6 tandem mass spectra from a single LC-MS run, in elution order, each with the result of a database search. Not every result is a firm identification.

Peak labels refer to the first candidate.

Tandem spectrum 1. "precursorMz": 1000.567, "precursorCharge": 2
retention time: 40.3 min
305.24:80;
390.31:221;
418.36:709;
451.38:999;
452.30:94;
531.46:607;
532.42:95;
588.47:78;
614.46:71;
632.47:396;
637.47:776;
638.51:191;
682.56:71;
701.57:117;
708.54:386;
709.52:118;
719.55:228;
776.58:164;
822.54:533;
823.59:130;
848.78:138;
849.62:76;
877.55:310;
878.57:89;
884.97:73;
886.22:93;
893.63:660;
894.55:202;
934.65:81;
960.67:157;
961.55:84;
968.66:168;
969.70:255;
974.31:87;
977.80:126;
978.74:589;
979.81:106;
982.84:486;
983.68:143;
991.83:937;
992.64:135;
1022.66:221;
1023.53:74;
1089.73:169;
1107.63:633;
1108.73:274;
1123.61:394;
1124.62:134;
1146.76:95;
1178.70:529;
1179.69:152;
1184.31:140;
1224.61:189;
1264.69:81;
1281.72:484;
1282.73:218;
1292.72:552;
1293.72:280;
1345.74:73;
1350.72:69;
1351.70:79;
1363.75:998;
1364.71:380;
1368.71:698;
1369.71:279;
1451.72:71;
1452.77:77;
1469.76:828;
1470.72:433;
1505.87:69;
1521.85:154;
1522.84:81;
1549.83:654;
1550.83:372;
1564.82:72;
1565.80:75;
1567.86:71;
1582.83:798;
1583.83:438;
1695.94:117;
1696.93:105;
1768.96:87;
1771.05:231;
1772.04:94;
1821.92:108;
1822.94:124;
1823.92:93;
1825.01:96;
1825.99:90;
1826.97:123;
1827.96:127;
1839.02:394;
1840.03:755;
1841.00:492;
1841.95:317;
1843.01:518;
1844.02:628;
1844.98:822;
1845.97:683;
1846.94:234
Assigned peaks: 390.31 [a1] | 418.36 [b1] | 451.38 [y1] | 452.30 [y1 isotope] | 531.46 [b2] | 532.42 [b2 isotope] | 614.46 [b3-H2O] | 632.47 [b3] | 637.47 [y2] | 638.51 [y2 isotope] | 701.57 [b4-H2O] | 708.54 [y3] | 709.52 [y3 isotope] | 719.55 [b4] | 776.58 [b5] | 822.54 [y4] | 823.59 [y4 isotope] | 877.55 [b6] | 878.57 [b6 isotope] | 893.63 [y5] | 894.55 [y5 isotope] | 960.67 [b7-H2O] | 961.55 [b7-H2O isotope] | 978.74 [b7] | 979.81 [b7 isotope] | 991.83 [prec-H2O²⁺] | 1022.66 [y6] | 1023.53 [y6 isotope] | 1089.73 [b8-H2O] | 1107.63 [b8] | 1108.73 [b8 isotope] | 1123.61 [y7] | 1124.62 [y7 isotope] | 1178.70 [b9] | 1179.69 [b9 isotope] | 1224.61 [y8] | 1264.69 [y9-NH3] | 1281.72 [y9] | 1282.73 [y9 isotope] | 1292.72 [b10] | 1293.72 [b10 isotope] | 1345.74 [b11-H2O] | 1350.72 [y10-H2O] | 1351.70 [y10-NH3] | 1363.75 [b11] | 1364.71 [b11 isotope] | 1368.71 [y10] | 1369.71 [y10 isotope] | 1451.72 [y11-H2O] | 1452.77 [y11-NH3] | 1469.76 [y11] | 1470.72 [y11 isotope] | 1521.85 [a12] | 1549.83 [b12] | 1550.83 [b12 isotope] | 1564.82 [y12-H2O] | 1582.83 [y12] | 1583.83 [y12 isotope]
Assignment: [TMTpro]-LLTSGTTEANAWK[TMTpro]
Reliability: high, 99%
PTMs: a TMTpro tag on the N-terminus and a TMTpro tag on K13
Cleavages seen: 12 of 12
Residues whose order the peaks leave open: none

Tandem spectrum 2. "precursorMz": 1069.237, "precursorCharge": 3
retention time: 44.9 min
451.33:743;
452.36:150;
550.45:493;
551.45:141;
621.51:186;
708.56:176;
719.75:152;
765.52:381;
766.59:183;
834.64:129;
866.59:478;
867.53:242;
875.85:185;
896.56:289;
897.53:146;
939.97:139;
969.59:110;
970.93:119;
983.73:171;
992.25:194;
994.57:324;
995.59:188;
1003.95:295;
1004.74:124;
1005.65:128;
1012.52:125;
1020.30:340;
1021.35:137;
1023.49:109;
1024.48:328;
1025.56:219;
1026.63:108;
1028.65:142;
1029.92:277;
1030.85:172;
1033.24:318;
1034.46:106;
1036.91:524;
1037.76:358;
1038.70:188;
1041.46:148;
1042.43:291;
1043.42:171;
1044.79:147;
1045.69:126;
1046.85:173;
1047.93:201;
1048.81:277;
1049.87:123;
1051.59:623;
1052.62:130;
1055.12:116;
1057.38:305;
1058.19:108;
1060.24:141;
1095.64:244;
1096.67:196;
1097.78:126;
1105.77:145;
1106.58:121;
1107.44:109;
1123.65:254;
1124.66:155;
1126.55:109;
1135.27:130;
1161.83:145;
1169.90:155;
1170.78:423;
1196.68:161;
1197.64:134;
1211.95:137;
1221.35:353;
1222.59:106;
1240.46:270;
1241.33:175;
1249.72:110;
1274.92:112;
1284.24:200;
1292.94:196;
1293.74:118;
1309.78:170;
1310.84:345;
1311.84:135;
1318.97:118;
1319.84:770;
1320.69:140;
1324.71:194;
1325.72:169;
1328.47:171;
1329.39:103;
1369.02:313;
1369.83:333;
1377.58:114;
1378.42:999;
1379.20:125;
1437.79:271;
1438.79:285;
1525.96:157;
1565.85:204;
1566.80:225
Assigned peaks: 451.33 [y1] | 452.36 [y1 isotope] | 550.45 [y2] | 551.45 [y2 isotope] | 621.51 [y3] | 708.56 [y4] | 765.52 [y5] | 766.59 [y5 isotope] | 834.64 [b13²⁺] | 866.59 [y6] | 867.53 [y6 isotope] | 983.73 [b16-H2O²⁺] | 994.57 [y8] | 995.59 [y8 isotope] | 1033.24 [b17-H2O²⁺] | 1123.65 [y9] | 1124.66 [y9 isotope] | 1135.27 [b19²⁺] | 1170.78 [b20²⁺] | 1221.35 [b21²⁺] | 1249.72 [b22²⁺] | 1309.78 [y11] | 1319.84 [b24-H2O²⁺] | 1378.42 [b25²⁺] | 1437.79 [y12] | 1438.79 [b11] | 1566.80 [b12]
Assignment: [TMTpro]-N[Deamidated]GFSSVQATQLQTTQSVEGATGSAVK[TMTpro]
Reliability: medium, 75%
Other candidates: [TMTpro]-NGFSSVQ[Deamidated]ATQLQTTQSVEGATGSAVK[TMTpro] (very low, 10%); [TMTpro]-NGFSSVQATQ[Deamidated]LQTTQSVEGATGSAVK[TMTpro] (very low, 5%)
These differ only in where the modification sits.

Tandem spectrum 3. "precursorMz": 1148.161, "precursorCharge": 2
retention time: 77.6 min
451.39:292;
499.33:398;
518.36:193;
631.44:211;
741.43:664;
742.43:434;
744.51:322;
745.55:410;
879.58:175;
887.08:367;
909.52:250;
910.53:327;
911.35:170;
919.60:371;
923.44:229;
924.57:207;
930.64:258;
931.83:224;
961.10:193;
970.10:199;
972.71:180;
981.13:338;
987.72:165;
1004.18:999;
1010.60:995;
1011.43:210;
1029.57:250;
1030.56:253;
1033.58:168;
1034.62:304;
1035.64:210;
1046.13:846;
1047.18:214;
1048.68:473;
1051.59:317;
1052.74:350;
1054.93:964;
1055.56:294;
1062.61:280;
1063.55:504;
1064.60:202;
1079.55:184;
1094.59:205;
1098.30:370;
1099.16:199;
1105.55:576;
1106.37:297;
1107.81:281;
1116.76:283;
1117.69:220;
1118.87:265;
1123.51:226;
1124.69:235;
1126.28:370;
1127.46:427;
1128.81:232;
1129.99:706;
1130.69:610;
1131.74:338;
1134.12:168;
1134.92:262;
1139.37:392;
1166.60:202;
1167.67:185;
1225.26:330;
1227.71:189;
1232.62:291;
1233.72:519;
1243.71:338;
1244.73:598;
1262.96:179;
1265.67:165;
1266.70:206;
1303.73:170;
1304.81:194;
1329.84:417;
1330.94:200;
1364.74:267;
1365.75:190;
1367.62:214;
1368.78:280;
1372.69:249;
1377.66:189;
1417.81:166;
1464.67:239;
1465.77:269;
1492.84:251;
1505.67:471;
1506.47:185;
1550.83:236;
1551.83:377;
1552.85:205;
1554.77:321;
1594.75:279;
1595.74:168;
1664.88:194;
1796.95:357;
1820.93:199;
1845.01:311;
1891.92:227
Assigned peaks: 451.39 [y1] | 518.36 [b2] | 631.44 [b3] | 744.51 [b4] | 923.44 [y6] | 930.64 [b6] | 1029.57 [b7] | 1052.74 [y7] | 1128.81 [b8] | 1139.37 [prec-H2O²⁺] | 1243.71 [b9] | 1266.70 [y9] | 1372.69 [b10] | 1551.83 [y12] | 1552.85 [y12 isotope] | 1664.88 [y13] | 1845.01 [b15] | 1891.92 [y15]
Assignment: [TMTpro]-VNIIGEVVDQ[Deamidated]GSTNLK[TMTpro]
Reliability: low, 50%
Other candidates: [TMTpro]-VNIIGEVVDQGSTN[Deamidated]LK[TMTpro] (very low, 5%)
These differ only in where the modification sits.

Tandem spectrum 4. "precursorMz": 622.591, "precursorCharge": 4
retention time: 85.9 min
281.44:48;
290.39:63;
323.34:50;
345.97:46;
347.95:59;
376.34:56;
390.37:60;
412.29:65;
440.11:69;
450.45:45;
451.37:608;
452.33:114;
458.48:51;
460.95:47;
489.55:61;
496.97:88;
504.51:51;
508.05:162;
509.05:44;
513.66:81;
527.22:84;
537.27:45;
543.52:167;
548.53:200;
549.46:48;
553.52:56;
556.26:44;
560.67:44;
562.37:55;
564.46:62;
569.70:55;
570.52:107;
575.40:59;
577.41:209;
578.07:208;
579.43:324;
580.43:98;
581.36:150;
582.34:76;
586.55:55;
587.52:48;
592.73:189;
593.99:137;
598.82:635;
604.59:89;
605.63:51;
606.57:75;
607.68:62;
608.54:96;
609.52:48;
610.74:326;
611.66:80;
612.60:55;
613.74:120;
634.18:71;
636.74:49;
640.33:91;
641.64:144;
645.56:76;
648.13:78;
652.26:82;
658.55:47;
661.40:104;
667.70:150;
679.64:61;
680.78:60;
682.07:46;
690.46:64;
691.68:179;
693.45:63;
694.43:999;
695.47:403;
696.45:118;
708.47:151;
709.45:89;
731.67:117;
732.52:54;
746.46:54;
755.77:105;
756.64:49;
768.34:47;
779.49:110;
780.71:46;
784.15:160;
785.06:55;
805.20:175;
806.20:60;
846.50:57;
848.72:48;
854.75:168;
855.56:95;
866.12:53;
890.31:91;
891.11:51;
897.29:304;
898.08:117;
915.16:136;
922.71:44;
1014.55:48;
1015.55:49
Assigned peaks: 451.37 [y1] | 452.33 [y1 isotope] | 562.37 [y2-NH3] | 577.41 [y8²⁺] | 579.43 [y2] | 580.43 [y2 isotope] | 581.36 [b2] | 582.34 [b2 isotope] | 610.74 [b8²⁺] | 667.70 [b9²⁺] | 690.46 [y3-H2O] | 691.68 [y10²⁺] | 694.43 [b3] | 695.47 [b3 isotope] | 708.47 [y3] | 709.45 [y3 isotope] | 731.67 [b11²⁺] | 755.77 [y11²⁺] | 779.49 [y4] | 784.15 [y12²⁺] | 805.20 [b12²⁺] | 854.75 [b13²⁺] | 890.31 [b14²⁺] | 897.29 [y14²⁺]
Assignment: [TMTpro]-EFLPEGQDIGAFVAEQK[TMTpro] as its M+1 isotope
Reliability: fairly high, 95%
PTMs: a TMTpro tag on the N-terminus and a TMTpro tag on K17
Cleavages seen: 13 of 16
Residues whose order the peaks leave open: E1-F2, P4-E5, G10-A11

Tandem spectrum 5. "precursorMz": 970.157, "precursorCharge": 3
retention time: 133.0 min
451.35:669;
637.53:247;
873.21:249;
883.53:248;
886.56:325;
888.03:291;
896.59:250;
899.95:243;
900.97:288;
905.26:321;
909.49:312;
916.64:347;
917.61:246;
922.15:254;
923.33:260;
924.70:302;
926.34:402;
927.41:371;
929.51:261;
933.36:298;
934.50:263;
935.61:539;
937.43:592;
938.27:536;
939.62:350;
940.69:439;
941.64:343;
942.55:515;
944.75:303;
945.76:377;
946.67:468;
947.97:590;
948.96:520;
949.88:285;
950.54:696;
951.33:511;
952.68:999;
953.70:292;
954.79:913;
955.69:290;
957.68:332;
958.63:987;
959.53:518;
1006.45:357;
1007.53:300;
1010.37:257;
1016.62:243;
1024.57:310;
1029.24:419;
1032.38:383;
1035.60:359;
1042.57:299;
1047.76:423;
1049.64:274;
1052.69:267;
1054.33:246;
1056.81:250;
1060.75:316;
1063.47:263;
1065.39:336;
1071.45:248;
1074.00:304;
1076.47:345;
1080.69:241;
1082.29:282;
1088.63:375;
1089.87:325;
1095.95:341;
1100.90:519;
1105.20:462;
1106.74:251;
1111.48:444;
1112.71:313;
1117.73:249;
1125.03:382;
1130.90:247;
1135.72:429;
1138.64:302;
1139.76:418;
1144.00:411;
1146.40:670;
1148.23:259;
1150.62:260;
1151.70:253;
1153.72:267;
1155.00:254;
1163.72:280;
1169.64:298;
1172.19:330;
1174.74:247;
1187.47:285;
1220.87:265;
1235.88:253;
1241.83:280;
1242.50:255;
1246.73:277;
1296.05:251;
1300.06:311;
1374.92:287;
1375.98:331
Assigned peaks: 451.35 [y1] | 888.03 [y13²⁺] | 916.64 [y14²⁺] | 950.54 [b14²⁺] | 1076.47 [b6] | 1100.90 [b16²⁺] | 1106.74 [y17²⁺] | 1144.00 [b17²⁺] | 1242.50 [y8]
Assignment: [TMTpro]-EFDRHSGSDRSSFSHYSGLK[TMTpro] as its M+1 isotope
Reliability: high, 99%
PTMs: a TMTpro tag on the N-terminus and a TMTpro tag on K20
Cleavages seen: 8 of 19
Residues whose order the peaks leave open: E1-D3, R4-S6, S8-S12, F13-S14, H15-Y16, G18-L19

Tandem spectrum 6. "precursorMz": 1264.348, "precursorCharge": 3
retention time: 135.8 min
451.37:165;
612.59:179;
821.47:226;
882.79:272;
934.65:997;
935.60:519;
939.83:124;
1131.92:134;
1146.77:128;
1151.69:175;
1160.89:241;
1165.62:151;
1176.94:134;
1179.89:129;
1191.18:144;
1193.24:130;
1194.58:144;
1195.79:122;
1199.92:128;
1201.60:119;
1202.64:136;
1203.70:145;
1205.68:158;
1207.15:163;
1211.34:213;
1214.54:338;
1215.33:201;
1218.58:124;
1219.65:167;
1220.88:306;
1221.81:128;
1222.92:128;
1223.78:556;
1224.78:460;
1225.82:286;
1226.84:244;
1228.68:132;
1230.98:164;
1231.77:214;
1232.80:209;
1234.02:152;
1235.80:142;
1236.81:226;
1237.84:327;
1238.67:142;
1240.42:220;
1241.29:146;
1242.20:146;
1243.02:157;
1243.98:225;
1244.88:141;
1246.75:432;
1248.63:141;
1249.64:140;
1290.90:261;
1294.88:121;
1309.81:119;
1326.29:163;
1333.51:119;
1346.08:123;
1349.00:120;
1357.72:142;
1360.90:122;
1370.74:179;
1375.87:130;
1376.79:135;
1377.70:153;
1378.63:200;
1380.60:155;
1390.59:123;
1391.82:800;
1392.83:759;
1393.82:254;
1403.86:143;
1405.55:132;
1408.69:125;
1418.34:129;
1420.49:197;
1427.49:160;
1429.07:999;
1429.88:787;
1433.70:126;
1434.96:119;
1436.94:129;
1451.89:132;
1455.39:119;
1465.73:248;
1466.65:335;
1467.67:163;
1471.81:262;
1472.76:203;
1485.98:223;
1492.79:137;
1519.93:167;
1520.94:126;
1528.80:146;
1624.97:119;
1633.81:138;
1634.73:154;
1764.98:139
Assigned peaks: 612.59 [y11²⁺] | 821.47 [b5] | 934.65 [b6] | 935.60 [b6 isotope] | 939.83 [y17²⁺] | 1131.92 [y21²⁺] | 1191.18 [b22-H2O²⁺] | 1202.64 [b10] | 1205.68 [y11-H2O] | 1223.78 [y11] | 1224.78 [y11 isotope] | 1248.63 [b23²⁺] | 1294.88 [y25²⁺ or y12] | 1370.74 [b12] | 1391.82 [y13] | 1392.83 [y13 isotope] | 1429.07 [y29²⁺] | 1471.81 [b13] | 1472.76 [b13 isotope] | 1519.93 [y14] | 1520.94 [y14 isotope] | 1528.80 [b14]
Assignment: [TMTpro]-ASNPFLPGGGPATGPSVTNPFQPAPPATLTLNQLR as its M+1 isotope
Reliability: very low, 35%
Other candidates: [TMTpro]-ASNPFLPGGGPATGPSVTNPFQ[Deamidated]PAPPATLTLNQLR (very low, 20%); [TMTpro]-ASNPFLPGGGPATGPSVTNPFQPAPPATLTLN[Deamidated]QLR (very low, 10%); [TMTpro]-ASNPFLPGGGPATGPSVTNPFQPAPPATLTLNQ[Deamidated]LR (very low, 10%)

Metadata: The biological source of the sample is Homo sapiens. Protease for the digest: trypsin. Precursors were fragmented using CID; instrument: Orbitrap Fusion Lumos. Fragment masses are of low resolution, good to about 0.5 m/z.